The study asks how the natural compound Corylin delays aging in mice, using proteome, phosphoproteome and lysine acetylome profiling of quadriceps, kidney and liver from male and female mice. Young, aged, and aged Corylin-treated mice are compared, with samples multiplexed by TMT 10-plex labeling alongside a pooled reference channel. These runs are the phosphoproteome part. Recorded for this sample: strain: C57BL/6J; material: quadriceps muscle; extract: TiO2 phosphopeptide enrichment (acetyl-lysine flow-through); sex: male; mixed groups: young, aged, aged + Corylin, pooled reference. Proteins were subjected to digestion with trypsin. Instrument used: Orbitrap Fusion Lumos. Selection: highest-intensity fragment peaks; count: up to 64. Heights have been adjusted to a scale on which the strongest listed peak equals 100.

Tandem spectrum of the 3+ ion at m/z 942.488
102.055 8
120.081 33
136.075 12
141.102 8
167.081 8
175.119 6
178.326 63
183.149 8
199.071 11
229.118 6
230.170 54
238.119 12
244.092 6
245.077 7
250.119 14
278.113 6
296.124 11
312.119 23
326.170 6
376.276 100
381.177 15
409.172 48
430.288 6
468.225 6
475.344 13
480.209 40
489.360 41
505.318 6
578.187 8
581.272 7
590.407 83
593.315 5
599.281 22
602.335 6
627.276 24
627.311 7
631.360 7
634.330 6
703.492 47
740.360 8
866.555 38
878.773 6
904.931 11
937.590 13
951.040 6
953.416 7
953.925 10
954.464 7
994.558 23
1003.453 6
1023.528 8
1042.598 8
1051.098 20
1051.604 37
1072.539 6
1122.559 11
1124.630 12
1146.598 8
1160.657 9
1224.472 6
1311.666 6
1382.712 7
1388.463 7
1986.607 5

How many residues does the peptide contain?
Number of residues: 21.

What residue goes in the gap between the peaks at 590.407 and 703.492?
The spacing of 113.085 matches leucine or isoleucine (L/I), whose residue mass is 113.084.

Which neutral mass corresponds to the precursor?
A neutral mass of 2824.442 Da follows from (m/z − 1.00728) × 3.

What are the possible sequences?
(ac)-AES(ph)PAFLSAK(tmt)DEGSFAYLTIK(tmt)
Conf.: 99%

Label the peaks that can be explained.
y1 = 376.276, y3 = 590.407, whole tag = 230.170, b4-H3PO4 = 409.172, y4 = 703.492, y2 = 489.360, b5-H3PO4 = 480.209, y5 = 866.555, y15++ 13C = 1051.604, imm F = 120.081, b6-H3PO4 = 627.276, b3-H3PO4 = 312.119, y14++ = 994.558, y15++ = 1051.098, y6 = 937.590, y16++ = 1124.630, imm Y = 136.075, imm E = 102.055, b5 = 578.187, b7-H3PO4 = 740.360, internal-DE = 245.077, internal-SAK(tmt)D = 631.360, y13++ = 951.040, internal-K(tmt)DE = 602.335

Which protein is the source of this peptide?
Damage-control phosphatase ARMT1 (Armt1, A6H630), residues 2 to 22.

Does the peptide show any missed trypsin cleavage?
Yes, 1; the enzyme did not cut after K10.

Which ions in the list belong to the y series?
y1, y2, y3, y4, y5, y6, y13, y14, y15 and y16.